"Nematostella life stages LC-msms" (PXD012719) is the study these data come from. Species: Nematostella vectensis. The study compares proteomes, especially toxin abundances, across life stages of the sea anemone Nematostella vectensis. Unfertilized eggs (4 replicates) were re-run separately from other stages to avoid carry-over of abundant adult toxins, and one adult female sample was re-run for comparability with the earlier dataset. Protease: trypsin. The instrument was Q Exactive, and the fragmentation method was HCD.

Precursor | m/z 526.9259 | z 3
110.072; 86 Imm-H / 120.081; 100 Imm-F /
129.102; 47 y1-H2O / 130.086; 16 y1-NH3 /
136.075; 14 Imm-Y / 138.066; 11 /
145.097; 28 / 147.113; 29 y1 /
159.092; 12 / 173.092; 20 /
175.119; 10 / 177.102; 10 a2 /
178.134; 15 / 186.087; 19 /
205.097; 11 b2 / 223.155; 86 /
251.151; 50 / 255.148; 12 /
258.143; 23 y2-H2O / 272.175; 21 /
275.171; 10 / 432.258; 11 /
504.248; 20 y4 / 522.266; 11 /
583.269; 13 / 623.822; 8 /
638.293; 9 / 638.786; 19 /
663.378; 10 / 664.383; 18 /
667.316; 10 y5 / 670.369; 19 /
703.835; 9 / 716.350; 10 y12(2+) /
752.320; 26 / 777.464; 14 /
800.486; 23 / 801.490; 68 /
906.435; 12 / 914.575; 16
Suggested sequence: FGQIVTEHYPMEK
Reliability: 99%
Modifications: none
Chemical formula: C72H107N17O21S
Calculated mass: 1577.7548 Da
Matched intensity: 39%
Backbone bonds with an ion: 5 of 12
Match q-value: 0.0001
Species: Nematostella vectensis
Neutral mass: 1577.756 Da